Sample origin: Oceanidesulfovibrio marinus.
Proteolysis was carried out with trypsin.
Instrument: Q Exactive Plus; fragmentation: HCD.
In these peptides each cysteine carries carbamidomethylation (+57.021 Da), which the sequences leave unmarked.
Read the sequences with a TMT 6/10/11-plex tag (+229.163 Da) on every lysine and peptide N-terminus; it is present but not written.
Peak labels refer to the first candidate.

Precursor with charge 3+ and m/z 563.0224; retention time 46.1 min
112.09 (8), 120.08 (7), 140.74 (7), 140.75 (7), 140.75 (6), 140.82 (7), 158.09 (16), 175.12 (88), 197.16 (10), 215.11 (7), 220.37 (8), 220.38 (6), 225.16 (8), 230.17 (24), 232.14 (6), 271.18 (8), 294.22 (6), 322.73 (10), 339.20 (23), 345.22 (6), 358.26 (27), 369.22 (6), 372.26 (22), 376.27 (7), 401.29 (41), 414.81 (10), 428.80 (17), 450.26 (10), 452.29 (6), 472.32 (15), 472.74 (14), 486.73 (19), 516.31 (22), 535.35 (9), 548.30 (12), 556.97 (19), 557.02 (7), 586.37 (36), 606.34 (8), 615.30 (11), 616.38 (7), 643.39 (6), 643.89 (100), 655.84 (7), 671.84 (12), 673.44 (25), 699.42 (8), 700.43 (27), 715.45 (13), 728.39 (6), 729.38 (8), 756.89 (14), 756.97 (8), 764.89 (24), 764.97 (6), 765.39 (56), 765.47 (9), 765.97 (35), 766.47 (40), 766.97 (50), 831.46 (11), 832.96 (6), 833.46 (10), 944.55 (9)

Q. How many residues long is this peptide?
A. Number of residues: 11.

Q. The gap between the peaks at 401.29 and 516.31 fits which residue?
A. Gap 115.02: aspartate (D), residue mass 115.03.

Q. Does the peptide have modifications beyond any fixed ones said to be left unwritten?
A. No, none.

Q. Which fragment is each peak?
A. 175.12 -> y1 +R, 401.29 -> y3 +LI, 516.31 -> y4 +D, 831.46 -> y7 +SLD, 944.55 -> y8 +L, 294.22 -> b1²⁺ +K, 322.73 -> b2²⁺ +G, 372.26 -> b3²⁺ +V, 428.80 -> b4²⁺ +L, 472.32 -> b5²⁺ +S, 586.37 -> b7²⁺ +LD, 643.89 -> b8²⁺ +D, 700.43 -> b9²⁺ +L, 756.97 -> b10²⁺ +I, 158.09 -> y1-NH3, 271.18 -> y2-NH3, 557.02 -> prec-H2O³⁺, 112.09 -> immonium R-NH3, 230.17 -> whole tag

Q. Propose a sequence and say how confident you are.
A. KGVLSLDDLIR (very strong, 99%)

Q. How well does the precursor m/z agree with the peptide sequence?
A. m/z calculated: 563.0221. Resulting error: +0.5 ppm.

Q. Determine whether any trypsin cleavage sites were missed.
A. The enzyme failed to cut after K1, giving a count of 1.